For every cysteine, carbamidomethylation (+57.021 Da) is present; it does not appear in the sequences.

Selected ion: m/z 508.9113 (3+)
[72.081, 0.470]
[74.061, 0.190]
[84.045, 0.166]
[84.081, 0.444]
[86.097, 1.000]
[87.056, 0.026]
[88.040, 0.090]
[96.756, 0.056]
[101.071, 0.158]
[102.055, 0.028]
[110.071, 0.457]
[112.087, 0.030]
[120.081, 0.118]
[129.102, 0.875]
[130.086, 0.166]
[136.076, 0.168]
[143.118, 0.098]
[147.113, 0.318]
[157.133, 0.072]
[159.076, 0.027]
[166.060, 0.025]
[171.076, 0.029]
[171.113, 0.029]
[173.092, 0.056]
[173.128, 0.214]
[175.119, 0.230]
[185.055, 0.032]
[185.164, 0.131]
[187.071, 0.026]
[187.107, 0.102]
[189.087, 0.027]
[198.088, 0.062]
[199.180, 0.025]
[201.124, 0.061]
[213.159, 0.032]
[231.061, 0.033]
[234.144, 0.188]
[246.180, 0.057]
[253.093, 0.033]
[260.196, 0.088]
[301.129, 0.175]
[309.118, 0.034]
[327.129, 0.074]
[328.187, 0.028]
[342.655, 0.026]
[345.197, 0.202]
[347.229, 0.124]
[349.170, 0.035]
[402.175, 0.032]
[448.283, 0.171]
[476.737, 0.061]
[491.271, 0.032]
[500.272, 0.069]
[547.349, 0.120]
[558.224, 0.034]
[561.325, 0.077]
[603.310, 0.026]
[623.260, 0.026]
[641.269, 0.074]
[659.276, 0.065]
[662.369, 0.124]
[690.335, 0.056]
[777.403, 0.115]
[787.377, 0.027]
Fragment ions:
imm V	72.081
y1++	74.061
imm K-NH3	84.081
imm L/I	86.097
imm D	88.040
imm H	110.071
y1-H2O	129.102
y1-NH3	130.086
imm Y	136.076
y1	147.113
AD-CO internal	159.076
TS-H2O internal	171.076
TA internal	173.092
VT-CO internal	173.128
AD internal	187.071
TS internal	189.087
VT internal	201.124
DD internal	231.061
y2	260.196
b2	301.129
y3	347.229
b3	402.175
y4	448.283
y5	547.349
b5-H2O	558.224
b6-H2O	659.276
y6	662.369
y7	777.403
Match: YHTSSTADDVTSLK, high
PTMs: none
Error: +1.1 ppm
Matched intensity: 69%
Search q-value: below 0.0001
From protein: Hsp90 (TRIADDRAFT_57068, B3S0J1)
Residues: 457-470
Observed mass: 1523.712 Da
Order taken from the database: Y1-H2, S4-A7

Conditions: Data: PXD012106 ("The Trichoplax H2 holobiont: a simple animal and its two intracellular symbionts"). The sample derives from Trichoplax sp. H2. Sample details: material: whole animals. Protease used: trypsin. The mass spectrometer used was Q Exactive, with HCD as the fragmentation method.